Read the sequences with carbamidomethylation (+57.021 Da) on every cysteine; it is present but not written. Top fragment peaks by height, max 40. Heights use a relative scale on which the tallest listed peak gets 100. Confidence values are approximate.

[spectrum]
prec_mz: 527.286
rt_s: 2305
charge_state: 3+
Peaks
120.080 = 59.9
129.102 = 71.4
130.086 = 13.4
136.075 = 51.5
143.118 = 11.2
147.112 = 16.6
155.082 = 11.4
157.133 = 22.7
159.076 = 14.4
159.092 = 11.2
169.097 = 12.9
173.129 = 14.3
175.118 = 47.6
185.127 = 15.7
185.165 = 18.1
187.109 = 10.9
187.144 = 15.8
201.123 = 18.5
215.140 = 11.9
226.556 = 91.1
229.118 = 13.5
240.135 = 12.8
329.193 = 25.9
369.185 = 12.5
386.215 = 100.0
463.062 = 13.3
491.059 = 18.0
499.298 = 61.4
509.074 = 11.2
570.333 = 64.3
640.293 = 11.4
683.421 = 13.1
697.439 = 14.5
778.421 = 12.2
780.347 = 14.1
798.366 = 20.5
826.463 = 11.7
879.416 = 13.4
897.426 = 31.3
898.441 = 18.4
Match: EKPQEGEVLAIGPGR
Confidence in the match: tentative, 50%
Next best: EKPQEGEVLALGPGR - tentative, 50%
The I/L forms fit the peaks equally well.
Observed mass: 1578.836 Da
Identified fragments (first sequence): 155.082 is int GP; 157.133 is int LA-CO; 169.097 is b3-H2O²⁺; 175.118 is y1; 185.127 is int LA; 201.123 is int EV-CO; 229.118 is int EV; 240.135 is b2-H2O; 329.193 is y3; 369.185 is y4-NH3; 386.215 is y4; 499.298 is y5; 570.333 is y6; 640.293 is int PQEGEV; 683.421 is y7; 780.347 is b7-H2O; 798.366 is b7; 879.416 is b8-H2O; 897.426 is b8

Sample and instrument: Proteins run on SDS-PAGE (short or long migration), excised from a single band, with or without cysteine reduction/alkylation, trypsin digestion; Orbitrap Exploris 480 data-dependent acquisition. Sample details: material: tomb wall material. The proteins underwent trypsin digestion. Instrument used: Orbitrap Exploris 480.